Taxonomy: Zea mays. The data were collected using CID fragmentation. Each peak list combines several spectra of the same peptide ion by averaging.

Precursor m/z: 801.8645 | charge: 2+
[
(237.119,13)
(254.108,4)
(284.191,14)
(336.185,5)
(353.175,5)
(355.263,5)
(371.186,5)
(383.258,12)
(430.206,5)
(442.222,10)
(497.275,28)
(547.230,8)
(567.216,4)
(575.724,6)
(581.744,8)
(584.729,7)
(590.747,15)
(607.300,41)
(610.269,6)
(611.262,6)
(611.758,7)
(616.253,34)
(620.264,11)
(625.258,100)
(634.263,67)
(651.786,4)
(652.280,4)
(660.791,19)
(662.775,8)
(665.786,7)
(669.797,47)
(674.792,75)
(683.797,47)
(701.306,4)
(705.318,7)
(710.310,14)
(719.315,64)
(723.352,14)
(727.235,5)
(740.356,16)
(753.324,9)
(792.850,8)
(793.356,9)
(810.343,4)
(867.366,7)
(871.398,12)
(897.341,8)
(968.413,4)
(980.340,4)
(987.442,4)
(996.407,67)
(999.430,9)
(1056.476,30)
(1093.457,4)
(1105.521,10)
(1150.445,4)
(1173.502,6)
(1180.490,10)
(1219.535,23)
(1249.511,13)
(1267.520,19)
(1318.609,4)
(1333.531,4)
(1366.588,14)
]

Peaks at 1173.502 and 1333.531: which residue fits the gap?
The peaks are 160.029 apart, matching cysteine (C) with carbamidomethylation with residue mass 160.031.

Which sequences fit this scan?
VGIC[Carbamidomethyl]GEHGGEPSSVAF - 0.99

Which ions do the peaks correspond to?
237.119	y2
336.185	y3
607.300	y6
793.356	y8
987.442	y10
1173.502	y12
1333.531	y13
430.206	b4
753.324	b7
810.343	b8
867.366	b9
996.407	b10
1093.457	b11
547.230	b11^2
1180.490	b12
590.747	b12^2
1267.520	b13
634.263	b13^2
1366.588	b14
683.797	b14^2
719.315	b15^2
581.744	b12-H2O^2
1249.511	b13-H2O
625.258	b13-H2O^2
674.792	b14-H2O^2
710.310	b15-H2O^2
968.413	a10
792.850	precursor-H2O^2
371.186	int. PSSV
442.222	int. PSSVA

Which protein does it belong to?
Pyruvate, phosphate dikinase 1, chloroplastic (PPDK1, P11155), residues 904 to 919 (other genes whose proteins hold it: 1).

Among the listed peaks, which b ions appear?
b4, b7, b8, b9, b10, b11, b12, b13, b14 and b15.

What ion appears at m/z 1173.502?
m/z 1173.502 represents y12, namely the last 12 residues (GEHGGEPSSVAF), charge 1+.

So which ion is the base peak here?
That peak, m/z 625.258, is b13-H2O^2: the first 13 residues (VGICGEHGGEPSS), charge 2+ after loss of water.